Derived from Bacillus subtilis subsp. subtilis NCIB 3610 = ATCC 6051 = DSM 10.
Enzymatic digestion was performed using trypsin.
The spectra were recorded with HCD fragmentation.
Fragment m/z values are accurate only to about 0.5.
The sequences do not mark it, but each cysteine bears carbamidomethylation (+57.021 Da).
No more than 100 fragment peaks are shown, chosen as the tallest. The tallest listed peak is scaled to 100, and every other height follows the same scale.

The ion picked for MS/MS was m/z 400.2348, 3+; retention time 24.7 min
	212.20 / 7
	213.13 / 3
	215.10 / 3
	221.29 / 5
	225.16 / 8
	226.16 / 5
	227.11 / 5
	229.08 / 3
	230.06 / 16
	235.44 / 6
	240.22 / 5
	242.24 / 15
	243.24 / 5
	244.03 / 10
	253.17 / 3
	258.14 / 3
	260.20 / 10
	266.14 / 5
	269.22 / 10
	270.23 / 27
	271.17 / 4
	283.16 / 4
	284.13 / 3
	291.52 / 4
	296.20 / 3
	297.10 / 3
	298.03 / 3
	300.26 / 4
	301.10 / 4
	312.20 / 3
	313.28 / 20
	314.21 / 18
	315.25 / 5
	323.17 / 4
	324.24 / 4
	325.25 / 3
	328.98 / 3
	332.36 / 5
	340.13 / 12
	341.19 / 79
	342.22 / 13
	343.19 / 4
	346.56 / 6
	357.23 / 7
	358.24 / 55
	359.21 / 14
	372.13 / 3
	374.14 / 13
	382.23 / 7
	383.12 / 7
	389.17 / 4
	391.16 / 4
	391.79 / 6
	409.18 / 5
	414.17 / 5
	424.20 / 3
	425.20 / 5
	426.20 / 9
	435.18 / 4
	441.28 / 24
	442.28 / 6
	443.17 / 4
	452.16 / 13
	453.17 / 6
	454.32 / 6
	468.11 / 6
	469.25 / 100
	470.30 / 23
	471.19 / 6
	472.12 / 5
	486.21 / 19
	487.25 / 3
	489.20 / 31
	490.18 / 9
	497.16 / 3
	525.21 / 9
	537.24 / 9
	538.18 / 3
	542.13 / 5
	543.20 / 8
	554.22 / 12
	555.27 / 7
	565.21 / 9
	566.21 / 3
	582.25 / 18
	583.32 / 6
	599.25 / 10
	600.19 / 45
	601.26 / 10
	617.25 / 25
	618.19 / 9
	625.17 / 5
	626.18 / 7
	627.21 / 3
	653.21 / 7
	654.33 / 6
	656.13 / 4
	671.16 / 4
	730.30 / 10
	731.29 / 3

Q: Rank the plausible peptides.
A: RIAQLQDNIK
Confidence: firm, 99%

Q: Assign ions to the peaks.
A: 260.20 [y2] | 270.23 [b2] | 313.28 [a3] | 341.19 [b3] | 374.14 [y3] | 441.28 [a4] | 452.16 [b4-NH3] | 469.25 [b4] | 489.20 [y4] | 490.18 [y4 iso1] | 582.25 [b5] | 583.32 [b5 iso1] | 617.25 [y5] | 618.19 [y5 iso1] | 730.30 [y6] | 731.29 [y6 iso1]

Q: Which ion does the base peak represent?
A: m/z 469.25 represents b4, namely the first 4 residues (RIAQ), charge 1+.

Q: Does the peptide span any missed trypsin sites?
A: Cleavage did not occur after R1; the total is 1.

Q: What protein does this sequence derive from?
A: Uncharacterized protein YceH (yceH, O34833), residues 348 to 357.